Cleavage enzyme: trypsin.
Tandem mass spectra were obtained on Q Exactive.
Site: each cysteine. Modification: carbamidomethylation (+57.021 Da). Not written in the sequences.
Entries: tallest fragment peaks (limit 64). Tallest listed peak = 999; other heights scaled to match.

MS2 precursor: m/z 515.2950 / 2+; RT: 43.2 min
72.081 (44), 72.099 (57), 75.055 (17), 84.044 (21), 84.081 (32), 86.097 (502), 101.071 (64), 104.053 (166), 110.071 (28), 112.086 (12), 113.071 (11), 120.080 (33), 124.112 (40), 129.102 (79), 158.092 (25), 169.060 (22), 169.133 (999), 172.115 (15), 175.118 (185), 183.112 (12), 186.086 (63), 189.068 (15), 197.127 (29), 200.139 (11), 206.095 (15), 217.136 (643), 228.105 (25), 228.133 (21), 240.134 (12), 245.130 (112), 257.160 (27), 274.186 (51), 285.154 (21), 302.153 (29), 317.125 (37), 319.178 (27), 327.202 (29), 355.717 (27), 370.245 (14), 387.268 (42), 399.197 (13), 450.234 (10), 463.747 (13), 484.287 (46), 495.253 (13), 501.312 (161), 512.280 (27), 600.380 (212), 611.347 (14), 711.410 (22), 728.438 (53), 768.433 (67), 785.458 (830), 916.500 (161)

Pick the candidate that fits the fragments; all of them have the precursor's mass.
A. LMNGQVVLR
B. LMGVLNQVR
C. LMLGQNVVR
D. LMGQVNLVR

Choice D (LMGQVNLVR). Ion matches (b and y): 5 for A, 7 for B, 5 for C and 10 for D.

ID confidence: almost certain
Annotated peaks:
785.458	y7
217.136	a2
86.097	L/I immonium
600.380	y5
175.118	y1
104.053	M immonium
501.312	y4
916.500	y8
245.130	b2
768.433	y7-NH3
101.071	Q immonium
186.086	internal GQ
728.438	y6
274.186	y2
484.287	y4-NH3
72.081	V immonium
387.268	y3
317.125	internal MGQ
302.153	b3
327.202	internal VNL
257.160	y2-NH3
158.092	y1-NH3
711.410	y6-NH3
285.154	internal GQV
228.133	internal QV
84.044	Q-NH3 immonium
189.068	internal MG
370.245	y3-NH3
399.197	internal GQVN
112.086	R-NH3 immonium
200.139	internal QV-CO